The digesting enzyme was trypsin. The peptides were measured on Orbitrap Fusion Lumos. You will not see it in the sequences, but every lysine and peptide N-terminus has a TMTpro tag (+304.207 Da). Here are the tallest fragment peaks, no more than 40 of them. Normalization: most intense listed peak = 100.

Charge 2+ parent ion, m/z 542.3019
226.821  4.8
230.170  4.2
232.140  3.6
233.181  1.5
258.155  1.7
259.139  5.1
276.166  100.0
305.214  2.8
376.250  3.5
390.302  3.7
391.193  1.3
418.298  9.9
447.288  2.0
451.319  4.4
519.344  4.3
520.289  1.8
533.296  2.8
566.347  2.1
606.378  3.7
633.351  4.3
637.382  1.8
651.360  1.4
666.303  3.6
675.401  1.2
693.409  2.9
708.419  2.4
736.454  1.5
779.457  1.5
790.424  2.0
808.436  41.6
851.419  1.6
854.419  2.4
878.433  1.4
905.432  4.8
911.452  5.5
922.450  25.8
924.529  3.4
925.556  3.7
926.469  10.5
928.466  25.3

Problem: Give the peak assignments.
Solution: y2 276.166, b5 808.436, b1 418.298, y2-NH3 259.139, b2 519.344, a1 390.302, b3 606.378, y6 666.303, b4 693.409, cleaved tag 305.214, precursor-H2O++ 533.296, b5-H2O 790.424, y2-H2O 258.155, y3 391.193, b4-H2O 675.401

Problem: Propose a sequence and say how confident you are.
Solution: LTSSDTR
Confidence: high
Lower-ranked matches: -

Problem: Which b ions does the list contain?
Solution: b1, b2, b3, b4 and b5.

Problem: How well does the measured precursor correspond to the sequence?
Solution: The deviation from the calculated m/z of 542.3019 is 0.0 ppm.

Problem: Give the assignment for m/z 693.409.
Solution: The m/z 693.409 peak is b4, meaning the first 4 residues (LTSS), charge 1+.

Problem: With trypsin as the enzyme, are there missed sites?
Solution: None present.